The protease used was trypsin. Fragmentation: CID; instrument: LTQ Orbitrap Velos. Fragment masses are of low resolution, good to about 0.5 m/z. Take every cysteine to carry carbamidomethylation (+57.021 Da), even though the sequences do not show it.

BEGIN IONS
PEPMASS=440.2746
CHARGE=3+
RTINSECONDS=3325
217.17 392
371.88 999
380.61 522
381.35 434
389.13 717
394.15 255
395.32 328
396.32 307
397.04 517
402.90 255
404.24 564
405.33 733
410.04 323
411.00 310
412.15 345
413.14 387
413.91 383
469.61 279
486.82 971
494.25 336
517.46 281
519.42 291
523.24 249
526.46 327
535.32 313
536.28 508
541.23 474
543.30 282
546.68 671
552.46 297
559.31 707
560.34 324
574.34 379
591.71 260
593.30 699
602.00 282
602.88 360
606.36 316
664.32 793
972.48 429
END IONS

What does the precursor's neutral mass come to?
1317.802 Da, obtained as 3 × (m/z − 1.00728).

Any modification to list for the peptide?
Yes, it carries a heavy SILAC label on K1 and a heavy SILAC label on K11.

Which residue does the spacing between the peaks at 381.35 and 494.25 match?
Gap of 112.90 observed, consistent with residue mass 113.08 for leucine or isoleucine (L/I).

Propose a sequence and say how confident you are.
K[Label:13C(6)15N(2)]PIPDEHLILK[Label:13C(6)15N(2)], 0.99

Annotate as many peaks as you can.
380.61: y6++ | 381.35: y3 | 413.14: b7++ | 469.61: b8++ | 486.82: y8++ | 494.25: y4 | 517.46: b9-H2O++ | 526.46: b9++ | 543.30: y9++ | 559.31: b5 | 560.34: b5 isotope | 591.71: y10++ | 972.48: y8

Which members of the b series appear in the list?
b5, b7, b8 and b9.